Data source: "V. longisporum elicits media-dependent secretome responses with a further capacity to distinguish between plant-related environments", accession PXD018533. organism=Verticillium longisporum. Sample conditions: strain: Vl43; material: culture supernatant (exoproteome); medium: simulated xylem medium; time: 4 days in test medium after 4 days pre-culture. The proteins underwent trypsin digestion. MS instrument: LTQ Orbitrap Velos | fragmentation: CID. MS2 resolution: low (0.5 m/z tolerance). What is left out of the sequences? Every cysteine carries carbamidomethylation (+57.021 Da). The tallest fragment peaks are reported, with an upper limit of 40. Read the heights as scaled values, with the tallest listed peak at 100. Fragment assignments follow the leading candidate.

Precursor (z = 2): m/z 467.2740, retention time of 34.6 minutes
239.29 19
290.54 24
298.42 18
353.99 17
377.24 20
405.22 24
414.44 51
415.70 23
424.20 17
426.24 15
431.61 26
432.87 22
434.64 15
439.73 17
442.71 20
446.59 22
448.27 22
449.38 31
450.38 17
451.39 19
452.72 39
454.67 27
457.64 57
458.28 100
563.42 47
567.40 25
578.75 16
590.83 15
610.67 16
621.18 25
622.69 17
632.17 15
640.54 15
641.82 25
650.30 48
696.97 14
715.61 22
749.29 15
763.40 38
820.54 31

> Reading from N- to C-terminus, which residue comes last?
The residue is lysine (K).

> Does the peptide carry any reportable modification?
No, there is none to report.

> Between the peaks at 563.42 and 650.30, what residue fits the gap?
gap=86.88; residue=serine (S); residue mass=87.03

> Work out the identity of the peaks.
563.42 y5, 650.30 y6, 763.40 y7, 820.54 y8, 640.54 b7, 377.24 y3-H2O, 448.27 y4-H2O, 458.28 precursor-H2O++

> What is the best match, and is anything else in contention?
IGLSPATFK (99%)

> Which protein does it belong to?
Nucleolar GTP-binding protein 2 (BN1708_010582, A0A0G4KSF4), residues 781 to 789; it is shared, with other genes numbering 1.